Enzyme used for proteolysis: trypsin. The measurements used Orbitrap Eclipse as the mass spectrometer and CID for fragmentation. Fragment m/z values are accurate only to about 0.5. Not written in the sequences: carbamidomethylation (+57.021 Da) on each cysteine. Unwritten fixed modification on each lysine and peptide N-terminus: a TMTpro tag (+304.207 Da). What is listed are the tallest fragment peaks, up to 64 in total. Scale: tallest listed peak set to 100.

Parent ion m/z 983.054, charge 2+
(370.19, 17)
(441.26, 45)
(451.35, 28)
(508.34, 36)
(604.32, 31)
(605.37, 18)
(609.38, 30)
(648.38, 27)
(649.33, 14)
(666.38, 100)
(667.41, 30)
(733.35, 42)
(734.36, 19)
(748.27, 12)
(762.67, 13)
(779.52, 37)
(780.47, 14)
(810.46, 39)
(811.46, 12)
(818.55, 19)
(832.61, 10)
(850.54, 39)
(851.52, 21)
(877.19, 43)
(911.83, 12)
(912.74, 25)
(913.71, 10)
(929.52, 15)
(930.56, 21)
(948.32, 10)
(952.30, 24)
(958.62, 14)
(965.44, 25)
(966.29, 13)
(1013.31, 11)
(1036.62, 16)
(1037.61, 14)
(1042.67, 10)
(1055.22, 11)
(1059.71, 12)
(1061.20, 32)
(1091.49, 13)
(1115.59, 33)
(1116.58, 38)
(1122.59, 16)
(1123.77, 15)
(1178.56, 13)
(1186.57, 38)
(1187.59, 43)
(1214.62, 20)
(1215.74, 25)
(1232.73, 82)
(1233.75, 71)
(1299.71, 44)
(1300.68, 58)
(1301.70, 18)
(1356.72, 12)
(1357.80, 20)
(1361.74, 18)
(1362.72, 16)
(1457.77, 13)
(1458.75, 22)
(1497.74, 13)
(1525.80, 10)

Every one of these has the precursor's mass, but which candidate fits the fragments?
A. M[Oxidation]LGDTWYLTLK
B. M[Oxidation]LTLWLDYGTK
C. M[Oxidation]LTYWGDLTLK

Result: B, M[Oxidation]LTLWLDYGTK. Matched b and y ions per candidate: 3 for A, 8 for B and 5 for C.

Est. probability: 0.95
Annotated peaks:
b3	666.38
y8	1299.71
y7	1186.57
b4	779.52
b3 iso1	667.41
y3	609.38
y1	451.35
b3-H2O	648.38
b5	965.44
b3-H2O iso1	649.33
b4 iso1	780.47
b5 iso1	966.29
b8	1356.72